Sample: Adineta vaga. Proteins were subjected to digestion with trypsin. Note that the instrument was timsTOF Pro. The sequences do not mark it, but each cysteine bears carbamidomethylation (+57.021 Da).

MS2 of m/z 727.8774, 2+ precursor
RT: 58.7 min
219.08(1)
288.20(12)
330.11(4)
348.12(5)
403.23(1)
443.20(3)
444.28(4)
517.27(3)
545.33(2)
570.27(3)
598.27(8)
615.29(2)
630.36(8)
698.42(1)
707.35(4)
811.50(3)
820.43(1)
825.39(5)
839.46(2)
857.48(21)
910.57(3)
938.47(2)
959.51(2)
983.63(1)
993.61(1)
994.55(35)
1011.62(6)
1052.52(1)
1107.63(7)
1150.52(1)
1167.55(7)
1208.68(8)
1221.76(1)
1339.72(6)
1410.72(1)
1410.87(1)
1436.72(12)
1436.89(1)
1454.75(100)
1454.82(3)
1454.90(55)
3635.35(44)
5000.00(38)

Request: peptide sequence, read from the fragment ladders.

The precursor m/z of 727.8774 at charge 2+ translates to a neutral mass of 1453.740 Da.

y-ion ladder, read starting at the C-terminus, from H2O plus a proton (19.018):
y2 288.20: +269.18 = perhaps L/I + R (order unknown)
y3 403.23: +115.03 = D
y4 517.27: +114.04 = N
y5 630.36: +113.09 = L/I
y7 857.48: +227.12 = perhaps A + R, or L/I + N, or Q + V (order unknown)
y8 994.55: +137.07 = H
y9 1107.63: +113.08 = L/I
y10 1208.68: +101.05 = T
y11 1339.72: +131.04 = M
Step from the final y ion to the whole peptide (MH+): 115.03 = D

Beginning at a proton (1.007), read the b ions from the N-terminus:
b 348.12: +347.11 = a gap of unknown composition
b 598.27: +250.15 = perhaps H + L/I (order unknown)
b 825.39: +227.12 = perhaps A + R, or L/I + N, or Q + V (order unknown)
b 938.47: +113.08 = L/I
b 1052.52: +114.05 = N
b 1167.55: +115.03 = D
The gap from the last b ion to the whole peptide (MH+, less water) is 269.19, which corresponds to perhaps L/I + R (order unknown)

These singly charged ions give only part of the sequence: DMTLH{227.12}LND{269.18}. Each L may be isoleucine.

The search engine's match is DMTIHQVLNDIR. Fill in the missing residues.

227.12 = QV (calculated 227.127)
269.18 = IR (calculated 269.185)
The whole peptide comes to 1453.735 Da, against 1453.740 measured.

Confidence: near certain, 99%
Peaks accounted for: 1454.75 = precursor; 994.55 = y8; 857.48 = y7; 288.20 = y2; 630.36 = y5; 598.27 = b5; 1208.68 = y10; 1167.55 = b10; 1107.63 = y9; 1339.72 = y11; 348.12 = b3; 825.39 = b7; 330.11 = b3-H2O; 443.20 = b4-H2O; 517.27 = y4; 570.27 = a5; 938.47 = b8; 1150.52 = b10-NH3; 403.23 = y3; 219.08 = a2; 1052.52 = b9
Probable co-eluting peptide: IRVESLLVTPISK (2+, m/z 727.95): 444.28 = y4; 545.33 = y5; 698.42 = b6; 811.50 = b7; 910.57 = b8; 1011.62 = b9; 1221.76 = b11